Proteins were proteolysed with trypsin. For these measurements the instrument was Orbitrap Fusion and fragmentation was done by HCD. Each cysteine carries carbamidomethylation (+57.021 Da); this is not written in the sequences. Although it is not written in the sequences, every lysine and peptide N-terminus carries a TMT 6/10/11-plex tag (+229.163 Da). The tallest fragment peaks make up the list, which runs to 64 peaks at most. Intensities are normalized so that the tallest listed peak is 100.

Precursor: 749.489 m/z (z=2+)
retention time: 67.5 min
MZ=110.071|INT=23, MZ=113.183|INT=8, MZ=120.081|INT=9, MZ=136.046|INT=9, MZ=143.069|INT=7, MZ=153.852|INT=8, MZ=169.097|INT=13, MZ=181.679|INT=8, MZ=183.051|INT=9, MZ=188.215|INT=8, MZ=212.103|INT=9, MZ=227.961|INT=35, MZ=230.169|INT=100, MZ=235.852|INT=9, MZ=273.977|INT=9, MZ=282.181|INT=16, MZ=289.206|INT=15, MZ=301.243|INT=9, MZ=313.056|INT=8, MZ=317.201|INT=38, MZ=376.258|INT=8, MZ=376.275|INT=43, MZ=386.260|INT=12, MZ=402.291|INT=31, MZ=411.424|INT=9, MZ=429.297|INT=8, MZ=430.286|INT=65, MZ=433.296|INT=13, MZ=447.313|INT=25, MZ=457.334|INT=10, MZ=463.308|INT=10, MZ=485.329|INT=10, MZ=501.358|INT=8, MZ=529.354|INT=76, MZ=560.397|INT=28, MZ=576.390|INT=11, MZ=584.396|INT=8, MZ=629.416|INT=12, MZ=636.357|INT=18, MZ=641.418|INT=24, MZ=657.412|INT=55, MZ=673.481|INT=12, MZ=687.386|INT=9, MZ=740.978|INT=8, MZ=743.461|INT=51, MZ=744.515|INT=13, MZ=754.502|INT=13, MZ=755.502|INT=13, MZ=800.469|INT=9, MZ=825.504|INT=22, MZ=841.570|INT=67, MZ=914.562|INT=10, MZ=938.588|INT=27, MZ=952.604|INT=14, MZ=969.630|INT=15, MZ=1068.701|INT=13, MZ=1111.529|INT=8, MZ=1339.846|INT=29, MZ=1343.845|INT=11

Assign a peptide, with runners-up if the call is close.
- SIVQPAILAK (prob. 99%)

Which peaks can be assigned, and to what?
230.17 [tag ion], 529.35 [b3], 841.57 [y6], 430.29 [b2], 657.41 [b4], 376.28 [y1], 317.20 [b1], 402.29 [a2], 560.40 [y3], 938.59 [b7], 447.31 [y2], 825.50 [b6], 282.18 [int PAI], 969.63 [y7], 289.21 [a1], 952.60 [y7-17], 1068.70 [y8], 744.52 [y5], 169.10 [int PA], 673.48 [y4], 629.42 [a4], 740.98 [precursor-17^2], 501.36 [a3]

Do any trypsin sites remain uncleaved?
None.

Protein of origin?
MIP13928p (CG13059-RA, C9QNW6), residues 45 to 54; the same sequence is also encoded elsewhere (other genes: 1).